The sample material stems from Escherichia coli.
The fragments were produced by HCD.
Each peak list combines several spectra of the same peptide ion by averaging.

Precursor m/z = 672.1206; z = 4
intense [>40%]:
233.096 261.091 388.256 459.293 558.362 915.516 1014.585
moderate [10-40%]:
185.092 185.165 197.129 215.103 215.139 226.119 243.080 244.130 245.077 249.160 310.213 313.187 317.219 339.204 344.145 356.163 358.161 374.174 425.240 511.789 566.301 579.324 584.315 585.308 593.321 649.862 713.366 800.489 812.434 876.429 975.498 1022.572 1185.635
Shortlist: {"EMLPIVDKPMIQYIVDEIVAAGIK": "90%"}
Modifications: none
Formula: C123H205N27O35S2
Calculated mass: 2684.4533 Da
Share of listed intensity explained: 71%
From protein: UTP--glucose-1-phosphate uridylyltransferase (galF, P0AAB6)
Position in protein: 27-50
Species: Escherichia coli
Explained peaks: 558.362 (y6+), 915.516 (y9+), 261.091 (b2+), 459.293 (y5+), 1014.585 (y10+), 233.096 (a2+), 388.256 (y4+), 800.489 (y8+), 245.077 (internal-DE), 317.219 (y3+), 244.130 (internal-DK), 374.174 (b3+), 310.213 (internal-PIV), 425.240 (internal-PIVD), 215.103 (internal-VD), 344.145 (internal-VDE), 358.161 (internal-DEI), 566.301 (b5-H2O+), 356.163 (b3-H2O+), 243.080 (b2-H2O+), 584.315 (b5+), 313.187 (internal-AAGI)